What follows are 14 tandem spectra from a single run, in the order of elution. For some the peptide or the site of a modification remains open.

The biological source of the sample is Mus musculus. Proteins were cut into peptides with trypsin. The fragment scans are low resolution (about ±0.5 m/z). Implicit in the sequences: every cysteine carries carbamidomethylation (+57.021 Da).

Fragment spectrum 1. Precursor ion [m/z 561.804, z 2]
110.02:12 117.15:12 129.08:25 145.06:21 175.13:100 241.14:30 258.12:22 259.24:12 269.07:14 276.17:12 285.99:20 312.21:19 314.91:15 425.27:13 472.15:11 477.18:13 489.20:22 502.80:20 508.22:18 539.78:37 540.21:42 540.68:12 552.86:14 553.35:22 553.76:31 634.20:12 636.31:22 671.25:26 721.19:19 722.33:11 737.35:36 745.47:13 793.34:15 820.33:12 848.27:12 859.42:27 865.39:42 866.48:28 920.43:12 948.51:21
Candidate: TRQTFSVQR
Est. probability: 99%
Elemental formula: C47H79N17O15
Precursor neutral mass: 1121.593 Da
Order not fixed by the main ion series: T1-R2
Fragment annotation: 175.13 y1 | 241.14 b2-NH3 | 258.12 b2 | 489.20 y4 | 552.86 parent-H2O^2 | 553.76 parent-NH3^2 | 634.20 b5 | 636.31 y5 | 721.19 b6 | 722.33 b6 M+1 | 737.35 y6 | 820.33 b7 | 865.39 y7 | 866.48 y7 M+1 | 920.43 a8 | 948.51 b8

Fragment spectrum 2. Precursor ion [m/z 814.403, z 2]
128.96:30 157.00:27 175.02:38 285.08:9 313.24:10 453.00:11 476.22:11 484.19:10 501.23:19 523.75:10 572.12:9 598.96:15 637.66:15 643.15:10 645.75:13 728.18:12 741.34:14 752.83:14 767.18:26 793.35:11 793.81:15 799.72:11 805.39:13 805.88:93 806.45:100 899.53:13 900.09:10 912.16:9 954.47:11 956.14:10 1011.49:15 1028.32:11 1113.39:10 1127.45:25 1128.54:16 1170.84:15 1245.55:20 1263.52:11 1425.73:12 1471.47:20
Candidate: RKWEQAGAAEYYR
Est. probability: 99%
Elemental formula: C73H106N22O21
Precursor neutral mass: 1626.791 Da
Order not fixed by the main ion series: W3-E4, A6-E10
Fragment annotation: 128.96 a1 | 157.00 y1-H2O | 175.02 y1 | 285.08 b2 | 453.00 b3-H2O | 484.19 y3-NH3 | 501.23 y3 | 572.12 a4 | 645.75 b11^2 | 728.18 b5 | 805.39 parent-H2O^2 | 900.09 y8 | 1028.32 y9 | 1127.45 b10 | 1128.54 b10 M+1 | 1471.47 y12

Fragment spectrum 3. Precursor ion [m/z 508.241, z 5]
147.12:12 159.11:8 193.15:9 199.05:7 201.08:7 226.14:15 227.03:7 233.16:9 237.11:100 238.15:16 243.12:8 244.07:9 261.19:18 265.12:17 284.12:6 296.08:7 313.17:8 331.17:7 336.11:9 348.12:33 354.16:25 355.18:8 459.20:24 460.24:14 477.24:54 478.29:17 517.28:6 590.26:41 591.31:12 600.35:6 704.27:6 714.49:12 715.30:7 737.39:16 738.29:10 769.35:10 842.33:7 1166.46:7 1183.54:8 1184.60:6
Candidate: TYSEHPEKVNKDNEEFLESNK
Est. probability: 90%
Elemental formula: C109H165N29O41
Precursor neutral mass: 2536.169 Da
Order not fixed by the main ion series: T1-Y2, S3-E15
Fragment annotation: 147.12 y1 | 237.11 a2 | 243.12 y2-H2O | 244.07 y2-NH3 | 261.19 y2 | 265.12 b2 | 331.17 y3-NH3 | 348.12 y3 | 459.20 y4-H2O | 477.24 y4 | 478.29 y4 M+1 | 590.26 y5 | 591.31 y5 M+1 | 600.35 b5-H2O | 737.39 y6

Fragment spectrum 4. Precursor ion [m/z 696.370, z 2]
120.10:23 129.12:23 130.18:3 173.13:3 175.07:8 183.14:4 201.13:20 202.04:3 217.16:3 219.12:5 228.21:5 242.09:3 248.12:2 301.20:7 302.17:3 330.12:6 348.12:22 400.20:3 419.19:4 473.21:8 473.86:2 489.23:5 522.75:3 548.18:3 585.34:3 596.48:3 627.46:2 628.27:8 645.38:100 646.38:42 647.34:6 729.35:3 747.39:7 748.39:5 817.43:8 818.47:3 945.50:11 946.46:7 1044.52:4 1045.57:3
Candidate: EAFVKGDPPIYR
Est. probability: 99%
Elemental formula: C65H98N16O18
Precursor neutral mass: 1390.725 Da
Order not fixed by the main ion series: E1-A2, G6-D7, P9-Y11
Fragment annotation: 120.10 imm. F | 173.13 a2 | 175.07 y1 | 183.14 b2-H2O | 201.13 b2 | 330.12 b3-H2O | 348.12 b3 | 419.19 a4 | 473.21 y8^2 | 522.75 y9^2 | 548.18 y4 | 596.48 y10^2 | 627.46 y5-H2O | 628.27 y5-NH3 | 645.38 y5 | 646.38 y5 M+1 | 729.35 b7-H2O | 747.39 b7 | 817.43 y7 | 818.47 y7 M+1 | 945.50 y8 | 946.46 y8 M+1 | 1044.52 y9 | 1045.57 y9 M+1

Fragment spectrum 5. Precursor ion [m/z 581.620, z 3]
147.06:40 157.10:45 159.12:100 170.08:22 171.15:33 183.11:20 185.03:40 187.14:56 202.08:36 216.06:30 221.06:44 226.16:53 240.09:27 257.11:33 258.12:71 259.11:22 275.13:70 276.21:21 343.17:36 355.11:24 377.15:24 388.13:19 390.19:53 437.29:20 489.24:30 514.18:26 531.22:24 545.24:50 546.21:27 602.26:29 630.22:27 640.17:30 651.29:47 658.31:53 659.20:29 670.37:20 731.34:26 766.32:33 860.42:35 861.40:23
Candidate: SPSASDLPQEELVDQK
Est. probability: 99%
Elemental formula: C73H119N19O30
Precursor neutral mass: 1741.838 Da
Order not fixed by the main ion series: S1-P2, S3-A4, S5-D6, P8-Q9
Fragment annotation: 147.06 y1 | 157.10 a2 | 185.03 b2 | 257.11 y2-H2O | 275.13 y2 | 343.17 b4 | 390.19 y3 | 489.24 y4 | 545.24 b6 | 602.26 y5 | 658.31 b7 | 659.20 b7 M+1 | 731.34 y6 | 860.42 y7 | 861.40 y7 M+1

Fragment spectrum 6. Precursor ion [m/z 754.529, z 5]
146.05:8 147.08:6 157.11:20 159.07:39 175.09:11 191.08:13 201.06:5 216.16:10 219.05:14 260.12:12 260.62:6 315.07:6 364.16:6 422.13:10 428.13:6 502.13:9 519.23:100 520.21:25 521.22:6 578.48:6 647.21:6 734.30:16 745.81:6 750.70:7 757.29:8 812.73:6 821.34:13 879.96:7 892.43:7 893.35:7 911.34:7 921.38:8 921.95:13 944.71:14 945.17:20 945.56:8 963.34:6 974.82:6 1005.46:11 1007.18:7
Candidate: MSYGCSSGYKTTGGKDEEVVHCLSAGWSSQPSCR
Est. probability: 60%
Precursor neutral mass: 3767.609 Da
Fragment annotation: 157.11 y1-H2O | 159.07 imm. W | 175.09 y1 | 191.08 a2 | 201.06 b2-H2O | 219.05 b2 | 260.12 y4^2 | 364.16 b3-H2O | 422.13 y3 | 502.13 y4-NH3 | 519.23 y4 | 520.21 y4 M+1 | 647.21 y5 | 734.30 y6 | 821.34 y7

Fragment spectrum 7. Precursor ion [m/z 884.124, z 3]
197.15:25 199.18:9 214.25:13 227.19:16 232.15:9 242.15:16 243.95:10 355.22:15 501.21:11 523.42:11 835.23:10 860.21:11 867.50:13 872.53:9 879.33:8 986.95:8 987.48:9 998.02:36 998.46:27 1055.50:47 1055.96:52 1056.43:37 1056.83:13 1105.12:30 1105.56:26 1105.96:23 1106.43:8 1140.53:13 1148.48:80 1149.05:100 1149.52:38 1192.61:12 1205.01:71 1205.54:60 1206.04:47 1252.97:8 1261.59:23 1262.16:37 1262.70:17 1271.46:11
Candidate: KLISVDTEQSNFYLQNGPDRIGR
Est. probability: 90%
Elemental formula: C115H184N34O38
Precursor neutral mass: 2649.350 Da
Order not fixed by the main ion series: T7-D19, R20-I21, G22-R23
Fragment annotation: 214.25 a2 or y2-H2O | 232.15 y2 | 242.15 b2 | 355.22 b3 | 501.21 y4 | 523.42 b5-H2O | 867.50 y8-NH3 | 998.02 y17^2 | 1055.96 y18^2 | 1105.12 y19^2 | 1148.48 y20^2 | 1205.01 y21^2 | 1261.59 y22^2

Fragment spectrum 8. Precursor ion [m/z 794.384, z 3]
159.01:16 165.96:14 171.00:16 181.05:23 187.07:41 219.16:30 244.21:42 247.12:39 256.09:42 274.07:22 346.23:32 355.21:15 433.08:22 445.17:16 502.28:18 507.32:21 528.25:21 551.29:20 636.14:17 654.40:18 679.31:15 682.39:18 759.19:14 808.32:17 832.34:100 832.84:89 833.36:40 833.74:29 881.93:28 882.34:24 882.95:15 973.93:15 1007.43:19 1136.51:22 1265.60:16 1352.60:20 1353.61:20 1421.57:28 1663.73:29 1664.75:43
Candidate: GESVM[Oxidation]VVPTLSEEEAKQCFPK
Est. probability: 99%
Elemental formula: C102H165N25O36S2
Precursor neutral mass: 2380.130 Da
Order not fixed by the main ion series: G1-E2, V4-V6, P8-L10, E14-K16, C18-F19, P20-K21
Fragment annotation: 159.01 a2 | 187.07 b2 | 244.21 y2 | 256.09 b3-H2O | 274.07 b3 | 355.21 b4-H2O | 551.29 y4 | 679.31 y5 | 832.34 y14^2 | 881.93 y15^2 | 1007.43 y8 | 1136.51 y9 | 1265.60 y10 | 1352.60 y11 | 1353.61 y11 M+1 | 1663.73 y14

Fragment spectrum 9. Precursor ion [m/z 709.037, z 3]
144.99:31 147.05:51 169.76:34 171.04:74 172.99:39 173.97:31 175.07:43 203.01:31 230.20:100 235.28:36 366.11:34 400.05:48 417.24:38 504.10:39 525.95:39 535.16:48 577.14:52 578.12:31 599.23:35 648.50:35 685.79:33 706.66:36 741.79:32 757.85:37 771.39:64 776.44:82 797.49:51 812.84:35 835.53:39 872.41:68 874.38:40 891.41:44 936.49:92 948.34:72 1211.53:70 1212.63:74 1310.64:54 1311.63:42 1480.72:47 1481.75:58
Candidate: TQSNTLGIVFQTDLM[Oxidation]GQKK
Est. probability: 90%
Elemental formula: C91H153N25O31S
Precursor neutral mass: 2124.089 Da
Order not fixed by the main ion series: T1-Q2, S3-T5, G7-I8, F10-Q11, D13-K18
Fragment annotation: 147.05 y1 | 230.20 b2 | 797.49 y14^2 | 835.53 y7 | 936.49 y8 | 948.34 y17^2 | 1211.53 y10 | 1310.64 y11 | 1311.63 y11 M+1 | 1480.72 y13

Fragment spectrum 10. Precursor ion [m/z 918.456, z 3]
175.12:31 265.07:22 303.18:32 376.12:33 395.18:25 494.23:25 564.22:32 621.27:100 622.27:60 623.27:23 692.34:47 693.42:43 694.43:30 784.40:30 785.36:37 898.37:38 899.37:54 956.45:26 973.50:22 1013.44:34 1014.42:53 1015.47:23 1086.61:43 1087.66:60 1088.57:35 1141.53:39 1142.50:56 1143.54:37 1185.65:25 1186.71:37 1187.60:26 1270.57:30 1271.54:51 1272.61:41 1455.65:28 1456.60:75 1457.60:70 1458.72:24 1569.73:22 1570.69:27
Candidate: EYTVKAPPSIVLGQEQDNYGGGFQR
Est. probability: 99%
Elemental formula: C122H185N33O40
Precursor neutral mass: 2752.346 Da
Order not fixed by the main ion series: E1-A6, P8-S9, G13-Q14, Y19-G20, G21-F23
Fragment annotation: 175.12 y1 | 265.07 a2 | 303.18 y2 | 376.12 b3-H2O | 395.18 b7^2 | 564.22 y5 | 621.27 y6 or b5 | 692.34 b6 | 784.40 y7 | 898.37 y8 | 956.45 b9-NH3 | 973.50 b9 | 1013.44 y9 | 1086.61 b10 | 1141.53 y10 | 1185.65 b11 | 1270.57 y11 | 1455.65 y13

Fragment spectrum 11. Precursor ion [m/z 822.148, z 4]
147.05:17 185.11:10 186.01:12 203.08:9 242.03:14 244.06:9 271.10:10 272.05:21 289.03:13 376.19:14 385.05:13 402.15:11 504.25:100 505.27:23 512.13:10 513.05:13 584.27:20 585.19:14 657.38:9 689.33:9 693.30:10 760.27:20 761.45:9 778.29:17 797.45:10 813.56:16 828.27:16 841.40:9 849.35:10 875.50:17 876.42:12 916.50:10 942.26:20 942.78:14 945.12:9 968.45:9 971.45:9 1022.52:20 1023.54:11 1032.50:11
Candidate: QCIQAIVTNRADAM[Oxidation]TLDGGTMFDAGKPPYK
Est. probability: 65%
Other contenders: QCIQAIVTNRADAMTLDGGTM[Oxidation]FDAGKPPYK (confidence 25%)
Precursor neutral mass: 3284.563 Da
Fragment annotation (best match): 147.05 y1 | 271.10 b2-H2O | 272.05 b2-NH3 | 289.03 b2 | 402.15 b3 | 504.25 y4 | 505.27 y4 M+1 | 512.13 b4-H2O or y9^2 | 584.27 b5-NH3 | 689.33 y6 | 760.27 y7 | 761.45 y7 M+1 | 849.35 y16^2 | 875.50 y8 | 876.42 y8 M+1 | 1022.52 y9 | 1023.54 y9 M+1

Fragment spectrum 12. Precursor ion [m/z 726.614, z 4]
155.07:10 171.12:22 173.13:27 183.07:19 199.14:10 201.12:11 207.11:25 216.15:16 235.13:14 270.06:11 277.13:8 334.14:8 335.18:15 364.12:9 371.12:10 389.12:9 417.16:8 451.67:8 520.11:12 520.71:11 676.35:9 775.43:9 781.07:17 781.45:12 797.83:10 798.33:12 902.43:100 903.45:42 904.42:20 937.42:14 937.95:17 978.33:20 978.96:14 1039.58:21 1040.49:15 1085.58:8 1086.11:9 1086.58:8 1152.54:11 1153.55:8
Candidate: EASFEGISKFNVNNTILHPEIVECR
Est. probability: 90%
Elemental formula: C127H199N35O41S
Precursor neutral mass: 2902.427 Da
Order not fixed by the main ion series: E1-A2, S3-I7, S8-K9, F10-V12, N13-I16, P19-E20, I21-E23, C24-R25
Fragment annotation: 173.13 a2 | 183.07 b2-H2O | 201.12 b2 | 270.06 b3-H2O | 335.18 y2 | 417.16 b4-H2O | 451.67 y7^2 | 676.35 y5 | 781.07 y20^3 or b21^3 | 798.33 y13^2 | 902.43 y7 | 903.45 y7 M+1 | 978.33 y16^2 | 1039.58 y8 | 1040.49 y8 M+1 | 1085.58 y18^2 | 1152.54 y9 | 1153.55 y9 M+1

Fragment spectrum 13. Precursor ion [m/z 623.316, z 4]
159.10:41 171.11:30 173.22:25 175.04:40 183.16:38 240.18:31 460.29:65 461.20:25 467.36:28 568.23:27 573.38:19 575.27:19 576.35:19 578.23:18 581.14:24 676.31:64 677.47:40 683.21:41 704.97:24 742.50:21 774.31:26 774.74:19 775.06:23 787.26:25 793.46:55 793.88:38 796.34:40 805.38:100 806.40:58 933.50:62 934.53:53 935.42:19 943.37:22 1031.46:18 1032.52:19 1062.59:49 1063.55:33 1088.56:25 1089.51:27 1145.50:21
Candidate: LGPLTRDFWDNLEKETDWVR
Est. probability: 99%
Elemental formula: C113H168N30O34
Precursor neutral mass: 2489.235 Da
Order not fixed by the main ion series: P3-F8, W9-L12, W18-V19
Fragment annotation: 159.10 imm. W | 171.11 b2 | 175.04 y1 | 240.18 a3 | 460.29 y3 | 461.20 y3 M+1 | 467.36 y7^2 | 575.27 y4 | 676.31 y5 | 774.31 y18^3 | 793.46 y19^3 | 796.34 y12^2 | 805.38 y6 | 806.40 y6 M+1 | 933.50 y7 | 1062.59 y8 | 1063.55 y8 M+1

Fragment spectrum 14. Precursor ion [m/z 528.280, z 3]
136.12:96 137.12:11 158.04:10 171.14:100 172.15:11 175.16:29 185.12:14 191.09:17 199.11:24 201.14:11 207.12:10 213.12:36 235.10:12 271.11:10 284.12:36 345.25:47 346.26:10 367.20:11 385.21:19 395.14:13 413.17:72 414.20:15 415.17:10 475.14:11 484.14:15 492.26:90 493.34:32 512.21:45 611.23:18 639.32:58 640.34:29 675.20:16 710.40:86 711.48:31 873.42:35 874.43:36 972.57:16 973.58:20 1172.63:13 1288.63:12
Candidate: VVPDAEVYAFFGLR
Est. probability: 99%
Elemental formula: C76H111N17O20
Precursor neutral mass: 1581.818 Da
Order not fixed by the main ion series: P3-D4, A5-E6, V7-A9, G12-L13
Fragment annotation: 136.12 imm. Y | 158.04 y1-NH3 | 171.14 a2 | 175.16 y1 | 199.11 b2 | 271.11 y2-NH3 | 345.25 y3 | 492.26 y4 | 493.34 y4 M+1 | 611.23 b6 | 639.32 y5 | 640.34 y5 M+1 | 710.40 y6 or b7 | 873.42 y7 or b8 | 972.57 y8 | 1172.63 y10